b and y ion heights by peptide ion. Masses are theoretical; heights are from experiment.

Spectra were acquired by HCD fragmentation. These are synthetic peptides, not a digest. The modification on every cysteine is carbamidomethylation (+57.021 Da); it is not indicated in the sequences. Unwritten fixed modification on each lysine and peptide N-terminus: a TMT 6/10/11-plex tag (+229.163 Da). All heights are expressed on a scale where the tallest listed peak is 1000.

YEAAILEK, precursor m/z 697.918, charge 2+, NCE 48
366.247 : 40 y4++
376.276 : 530 y1
393.234 : 600 b1
505.318 : 220 y2
522.276 : 1000 b2
593.313 : 940 b3
618.402 : 200 y3
664.350 : 890 b4
731.486 : 70 y4
777.434 : 180 b5
802.524 : 30 y5
873.561 : 30 y6
890.518 : 40 b6
1002.603 : 20 y7
1019.561 : 20 b7

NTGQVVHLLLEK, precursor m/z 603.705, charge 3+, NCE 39
344.213 : 40 b1
376.276 : 390 y1
445.261 : 40 b2
483.272 : 920 b7++
491.318 : 90 y6++
502.282 : 110 b3
505.318 : 460 y2
539.814 : 260 b8++
596.356 : 100 b9++
618.402 : 680 y3
630.341 : 700 b4
652.898 : 30 b10++
717.419 : 10 b11++
729.409 : 880 b5
731.486 : 840 y4
828.478 : 1000 b6
844.570 : 380 y5
965.537 : 30 b7
981.629 : 120 y6
1080.698 : 10 y7

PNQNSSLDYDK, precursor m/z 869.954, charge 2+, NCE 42
376.276 : 1000 y1
441.266 : 330 b2
491.303 : 170 y2
569.324 : 210 b3
654.366 : 420 y3
683.367 : 230 b4
769.393 : 160 y4
770.399 : 170 b5
857.431 : 120 b6
882.477 : 40 y5
969.509 : 50 y6
970.516 : 60 b7
1056.541 : 80 y7
1085.542 : 210 b8
1363.633 : 50 b10

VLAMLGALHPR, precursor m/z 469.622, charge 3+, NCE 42
175.119 : 150 y1
205.119 : 70 y3++
261.661 : 20 y4++
272.172 : 360 y2
297.180 : 10 y5++
325.690 : 20 y6++
329.239 : 270 b1
409.231 : 150 y3
442.323 : 490 b2
513.360 : 1000 b3
522.315 : 110 y4
593.352 : 80 y5
644.400 : 360 b4
650.373 : 430 y6
757.484 : 30 b5
763.457 : 90 y7
814.506 : 70 b6
885.543 : 20 b7

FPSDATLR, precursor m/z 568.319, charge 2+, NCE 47
175.119 : 1000 y1
288.203 : 130 y2
377.239 : 660 b1
389.251 : 70 y3
460.288 : 880 y4
561.323 : 70 b3
575.315 : 60 y5
662.347 : 70 y6
676.350 : 650 b4
747.387 : 140 b5
759.400 : 260 y7
848.435 : 60 b6

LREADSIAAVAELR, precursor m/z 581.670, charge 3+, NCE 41
175.119 : 400 y1
250.181 : 70 b2++
288.203 : 640 y2
314.703 : 80 b3++
343.254 : 50 b1
350.221 : 60 b4++
407.735 : 1000 b5++
417.246 : 60 y3
451.251 : 370 b6++
488.283 : 260 y4
507.793 : 250 b7++
543.311 : 610 b8++
578.830 : 720 b9++
587.351 : 230 y5
628.364 : 190 b10++
658.388 : 310 y6
663.883 : 80 b11++
728.404 : 50 b12++
729.425 : 460 y7
784.946 : 30 b13++
814.462 : 180 b5
842.509 : 70 y8
901.494 : 120 b6
929.541 : 300 y9
1014.578 : 50 b7
1044.568 : 40 y10
1085.615 : 70 b8
1115.605 : 40 y11
1156.652 : 130 b9
1244.648 : 30 y12

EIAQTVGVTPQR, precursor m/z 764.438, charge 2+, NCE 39
175.119 : 400 y1
303.178 : 20 y2
359.213 : 1000 b1
400.230 : 310 y3
472.297 : 460 b2
501.278 : 130 y4
543.334 : 360 b3
600.346 : 30 y5
657.368 : 230 y6
671.393 : 370 b4
756.436 : 210 y7
772.440 : 340 b5
857.484 : 220 y8
871.509 : 190 b6
928.530 : 390 b7
985.543 : 170 y9
1027.599 : 180 b8
1056.580 : 400 y10
1128.646 : 140 b9
1169.664 : 320 y11
1353.758 : 80 b11

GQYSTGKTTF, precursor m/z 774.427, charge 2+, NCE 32
166.086 : 20 y1
267.134 : 20 y2
287.192 : 280 b1
415.250 : 600 b2
578.314 : 440 b3
590.840 : 780 b7++
641.364 : 880 b8++
665.346 : 340 b4
691.888 : 1000 b9++
725.440 : 110 y4
766.393 : 540 b5
782.461 : 460 y5
823.415 : 140 b6
883.509 : 310 y6
970.541 : 520 y7
1133.604 : 390 y8
1180.673 : 30 b7
1261.663 : 130 y9

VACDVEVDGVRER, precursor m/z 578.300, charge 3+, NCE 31
175.119 : 110 y1
304.162 : 20 y2
308.680 : 1000 y5++
329.239 : 40 b1
366.193 : 20 y6++
400.276 : 30 b2
415.728 : 200 y7++
460.263 : 20 y3
480.249 : 10 y8++
529.783 : 450 y9++
560.306 : 30 b3
587.297 : 20 y10++
616.353 : 50 y5
667.312 : 10 y11++
675.333 : 390 b4
702.830 : 100 y12++
715.369 : 40 b11++
731.379 : 40 y6
774.402 : 110 b5
779.890 : 170 b12++
830.448 : 20 y7
903.444 : 180 b6
1117.540 : 290 b8

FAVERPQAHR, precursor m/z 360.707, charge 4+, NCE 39
156.593 : 40 y2++
175.119 : 480 y1
192.111 : 10 y3++
304.667 : 90 y5++
312.178 : 120 y2
377.239 : 1000 b1
382.717 : 140 y6++
383.215 : 180 y3
416.748 : 50 b5++
447.239 : 330 y7++
448.276 : 590 b2
496.773 : 120 y8++
511.274 : 70 y4
529.303 : 20 b7++
532.291 : 20 y9++
547.344 : 40 b3
608.326 : 250 y5
676.387 : 10 b4

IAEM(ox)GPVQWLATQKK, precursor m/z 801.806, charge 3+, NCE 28
343.254 : 30 b1
376.276 : 20 y1
414.291 : 20 b2
481.824 : 20 y4++
517.342 : 10 y5++
543.334 : 10 b3
573.884 : 10 y6++
666.924 : 10 y7++
730.953 : 10 y8++
733.534 : 10 y2
780.487 : 1000 y9++
857.524 : 20 y11++
861.592 : 10 y3
962.640 : 20 y4
1031.082 : 10 y14++
1033.677 : 20 y5
1071.571 : 10 b8

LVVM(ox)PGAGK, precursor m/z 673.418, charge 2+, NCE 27
343.254 : 430 b1
376.276 : 60 y1
403.226 : 20 y6++
433.297 : 180 y2
442.323 : 500 b2
504.334 : 30 y3
541.391 : 420 b3
561.356 : 50 y4
658.409 : 1000 y5
688.427 : 540 b4
805.444 : 180 y6
842.501 : 20 b6
904.512 : 150 y7
913.538 : 30 b7
1003.581 : 120 y8

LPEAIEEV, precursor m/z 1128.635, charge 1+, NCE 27
343.254 : 1000 b1
376.171 : 20 y3
440.307 : 30 b2
489.255 : 10 y4
560.293 : 20 y5
569.350 : 330 b3
640.387 : 510 b4
753.471 : 700 b5
786.388 : 930 y7
882.513 : 500 b6
1011.556 : 470 b7

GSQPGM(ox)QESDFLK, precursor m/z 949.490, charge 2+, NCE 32
374.224 : 182 b2
376.276 : 455 y1
489.360 : 182 y2
502.282 : 1000 b3
636.428 : 636 y3
698.853 : 91 y10++
838.487 : 182 y5
967.530 : 91 y6
1095.588 : 91 y7
1262.552 : 273 b10
1396.698 : 273 y10